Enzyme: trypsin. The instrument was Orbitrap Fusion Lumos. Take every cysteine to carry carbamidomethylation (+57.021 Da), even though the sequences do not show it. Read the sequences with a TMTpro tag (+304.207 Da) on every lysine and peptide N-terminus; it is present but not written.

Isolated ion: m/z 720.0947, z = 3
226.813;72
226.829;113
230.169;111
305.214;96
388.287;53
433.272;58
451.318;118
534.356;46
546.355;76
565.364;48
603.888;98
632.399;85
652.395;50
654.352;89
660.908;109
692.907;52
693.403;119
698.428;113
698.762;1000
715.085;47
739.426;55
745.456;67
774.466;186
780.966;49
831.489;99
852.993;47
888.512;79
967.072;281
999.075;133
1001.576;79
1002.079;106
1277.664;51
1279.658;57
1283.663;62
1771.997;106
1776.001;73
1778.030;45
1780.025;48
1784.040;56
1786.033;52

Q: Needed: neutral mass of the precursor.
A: 2157.262 Da = 3 × (m/z − 1.00728).

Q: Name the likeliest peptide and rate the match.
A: GALLDKGPEAM(ox)K
Confidence: very high, 99%

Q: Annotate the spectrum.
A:
- cleaved tag, 305.21
- b2, 433.27
- y1, 451.32
- y2-CH4SO, 534.36
- b3, 546.36
- b6++, 603.89
- b7++, 632.40
- y7-CH4SO++, 660.91
- y7++, 692.91
- precursor-CH4SO+++, 698.76
- b5, 774.47
- b10++, 780.97
- y5-CH4SO, 831.49
- y6-CH4SO, 888.51
- y11-NH3, 1780.03

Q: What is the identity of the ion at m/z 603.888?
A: Peak at m/z 603.888, assigned b6++: the first 6 residues (GALLDK), charge 2+.

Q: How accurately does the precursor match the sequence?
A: The expected m/z is 720.0956, making the error -1.2 ppm.

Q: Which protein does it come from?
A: diguanylate cyclase (Bd0742, Q6MPU8), residues 169 to 180.